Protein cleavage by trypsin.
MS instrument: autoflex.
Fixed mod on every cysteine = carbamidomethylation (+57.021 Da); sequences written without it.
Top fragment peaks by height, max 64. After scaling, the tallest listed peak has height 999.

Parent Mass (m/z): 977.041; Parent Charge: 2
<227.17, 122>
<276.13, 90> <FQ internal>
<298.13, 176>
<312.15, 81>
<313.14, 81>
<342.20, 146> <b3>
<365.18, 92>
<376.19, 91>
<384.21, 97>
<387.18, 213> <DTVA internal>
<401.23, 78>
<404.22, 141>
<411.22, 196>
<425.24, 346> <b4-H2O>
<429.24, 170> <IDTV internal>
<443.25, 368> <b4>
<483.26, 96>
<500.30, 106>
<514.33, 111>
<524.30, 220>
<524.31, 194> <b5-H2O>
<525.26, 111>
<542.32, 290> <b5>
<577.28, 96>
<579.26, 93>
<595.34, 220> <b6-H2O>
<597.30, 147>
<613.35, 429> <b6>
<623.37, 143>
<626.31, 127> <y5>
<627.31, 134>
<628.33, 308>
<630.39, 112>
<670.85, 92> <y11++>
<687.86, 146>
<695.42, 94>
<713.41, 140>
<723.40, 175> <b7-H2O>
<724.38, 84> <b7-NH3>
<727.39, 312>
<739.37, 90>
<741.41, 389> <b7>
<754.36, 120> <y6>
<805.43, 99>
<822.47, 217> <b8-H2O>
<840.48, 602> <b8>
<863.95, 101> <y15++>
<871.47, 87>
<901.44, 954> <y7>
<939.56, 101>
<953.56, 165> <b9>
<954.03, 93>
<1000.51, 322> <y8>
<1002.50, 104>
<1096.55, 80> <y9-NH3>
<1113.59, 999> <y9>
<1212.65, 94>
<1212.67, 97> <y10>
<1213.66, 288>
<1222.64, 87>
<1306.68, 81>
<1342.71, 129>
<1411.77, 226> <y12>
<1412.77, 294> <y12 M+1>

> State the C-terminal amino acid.
K (lysine).

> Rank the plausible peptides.
IIDTVAQVIVFQTYTNK - high, 99%